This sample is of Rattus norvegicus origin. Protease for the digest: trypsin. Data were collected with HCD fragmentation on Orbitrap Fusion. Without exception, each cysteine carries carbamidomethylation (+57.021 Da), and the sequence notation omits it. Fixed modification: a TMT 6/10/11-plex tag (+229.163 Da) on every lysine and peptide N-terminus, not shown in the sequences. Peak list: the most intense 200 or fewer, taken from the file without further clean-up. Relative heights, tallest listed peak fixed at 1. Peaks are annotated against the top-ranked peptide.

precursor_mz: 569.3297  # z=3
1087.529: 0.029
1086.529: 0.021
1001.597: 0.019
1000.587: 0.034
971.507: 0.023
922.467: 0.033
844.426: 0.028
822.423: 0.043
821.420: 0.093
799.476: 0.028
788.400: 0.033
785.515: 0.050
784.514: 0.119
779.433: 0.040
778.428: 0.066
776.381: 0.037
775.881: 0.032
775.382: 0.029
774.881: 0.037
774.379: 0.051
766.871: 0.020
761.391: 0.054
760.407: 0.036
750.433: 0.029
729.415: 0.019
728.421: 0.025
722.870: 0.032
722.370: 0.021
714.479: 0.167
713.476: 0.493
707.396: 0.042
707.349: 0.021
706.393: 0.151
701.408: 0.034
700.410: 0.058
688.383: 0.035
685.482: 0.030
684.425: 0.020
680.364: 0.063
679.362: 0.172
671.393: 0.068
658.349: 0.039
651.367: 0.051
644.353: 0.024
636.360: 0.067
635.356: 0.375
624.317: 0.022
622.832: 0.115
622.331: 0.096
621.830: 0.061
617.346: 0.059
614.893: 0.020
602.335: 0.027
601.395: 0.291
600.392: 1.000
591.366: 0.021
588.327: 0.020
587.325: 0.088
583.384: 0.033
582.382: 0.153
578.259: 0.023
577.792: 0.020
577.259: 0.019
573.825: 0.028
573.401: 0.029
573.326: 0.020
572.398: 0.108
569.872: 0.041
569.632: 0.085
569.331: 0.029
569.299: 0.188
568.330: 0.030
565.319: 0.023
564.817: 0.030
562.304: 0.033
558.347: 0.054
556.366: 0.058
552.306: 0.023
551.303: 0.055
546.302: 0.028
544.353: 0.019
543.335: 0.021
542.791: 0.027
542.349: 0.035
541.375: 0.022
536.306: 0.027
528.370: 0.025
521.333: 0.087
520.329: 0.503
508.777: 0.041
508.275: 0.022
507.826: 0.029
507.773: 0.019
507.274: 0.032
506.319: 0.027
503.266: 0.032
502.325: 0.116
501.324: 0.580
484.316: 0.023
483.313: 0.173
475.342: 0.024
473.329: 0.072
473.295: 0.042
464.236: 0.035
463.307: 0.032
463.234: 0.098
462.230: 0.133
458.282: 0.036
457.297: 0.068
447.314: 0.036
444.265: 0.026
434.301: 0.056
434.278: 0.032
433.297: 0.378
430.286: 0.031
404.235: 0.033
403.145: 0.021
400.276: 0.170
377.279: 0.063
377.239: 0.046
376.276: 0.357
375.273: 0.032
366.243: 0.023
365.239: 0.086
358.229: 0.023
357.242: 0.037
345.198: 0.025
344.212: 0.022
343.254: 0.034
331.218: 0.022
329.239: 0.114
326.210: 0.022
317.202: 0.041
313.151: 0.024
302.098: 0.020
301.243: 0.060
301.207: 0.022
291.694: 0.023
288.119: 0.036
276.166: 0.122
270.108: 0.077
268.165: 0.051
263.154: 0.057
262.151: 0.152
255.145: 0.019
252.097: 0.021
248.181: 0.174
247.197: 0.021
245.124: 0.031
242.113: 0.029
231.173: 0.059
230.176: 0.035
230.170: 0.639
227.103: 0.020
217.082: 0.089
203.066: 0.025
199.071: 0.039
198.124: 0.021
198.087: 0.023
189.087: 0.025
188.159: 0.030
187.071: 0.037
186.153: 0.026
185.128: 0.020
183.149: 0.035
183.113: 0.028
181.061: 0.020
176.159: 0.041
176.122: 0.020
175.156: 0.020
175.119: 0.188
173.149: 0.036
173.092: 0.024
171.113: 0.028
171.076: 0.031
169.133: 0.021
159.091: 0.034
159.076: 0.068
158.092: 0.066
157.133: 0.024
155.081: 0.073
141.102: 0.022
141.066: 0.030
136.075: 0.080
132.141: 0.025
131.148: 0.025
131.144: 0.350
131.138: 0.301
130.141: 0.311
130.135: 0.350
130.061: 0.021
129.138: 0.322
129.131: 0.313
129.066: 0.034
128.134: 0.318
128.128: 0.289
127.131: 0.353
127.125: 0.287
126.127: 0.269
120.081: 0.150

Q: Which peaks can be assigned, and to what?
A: 376.28 [y1+ +K] | 433.30 [y2+ +G] | 520.33 [y3+ +S] | 635.36 [y4+ +D] | 706.39 [y5+ +A] | 821.42 [y6+ +D] | 922.47 [y7+ +T] | 329.24 [b1+ +V] | 400.28 [b2+ +A] | 501.32 [b3+ +T] | 600.39 [b4+ +V] | 713.48 [b5+ +L] | 784.51 [b6+ +A] | 1000.59 [b8+ +TD] | 617.35 [y4-H2O+] | 688.38 [y5-H2O+] | 483.31 [b3-H2O+] | 582.38 [b4-H2O+] | 301.24 [a1+] | 473.33 [a3+] | 572.40 [a4+] | 685.48 [a5+] | 569.33 [prec+++] | 155.08 [int. AT-H2O] | 157.13 [int. LA-CO] | 159.08 [int. DA-CO] | 173.09 [int. AT] | 185.13 [int. LA] | 187.07 [int. DA] | 189.09 [int. TD-CO] | 199.07 [int. TD-H2O] | 203.07 [int. DS] | 217.08 [int. TD] | 270.11 [int. ATD-H2O] | 288.12 [int. ATD] | 302.10 [int. DAD] | 403.15 [int. TDAD] | 230.17 [whole tag] | 126.13 [reporter ion] | 127.13 [reporter ion] | 127.13 [reporter ion] | 128.13 [reporter ion] | 128.13 [reporter ion] | 129.13 [reporter ion] | 129.14 [reporter ion] | 130.14 [reporter ion] | 130.14 [reporter ion] | 131.14 [reporter ion] | 131.14 [reporter ion] | 131.15 [reporter ion] | 132.14 [reporter ion M+1] | 231.17 [whole tag M+1] | 377.28 [y1+ M+1] | 434.30 [y2+ M+1] | 484.32 [b3-H2O+ M+1] | 502.33 [b3+ M+1] | 521.33 [y3+ M+1] | 573.40 [a4+ M+1] | 583.38 [b4-H2O+ M+1] | 601.40 [b4+ M+1] | 636.36 [y4+ M+1] | 707.40 [y5+ M+1] | 714.48 [b5+ M+1] | 785.52 [b6+ M+1] | 822.42 [y6+ M+1] | 1001.60 [b8+ M+1]

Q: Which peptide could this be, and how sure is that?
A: VATVLATDADSGK [secure, 99%]

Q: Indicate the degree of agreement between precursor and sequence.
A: Since the calculated m/z is 569.3294, the error works out to +0.5 ppm.

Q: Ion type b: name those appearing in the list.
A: b1, b2, b3, b4, b5, b6 and b8.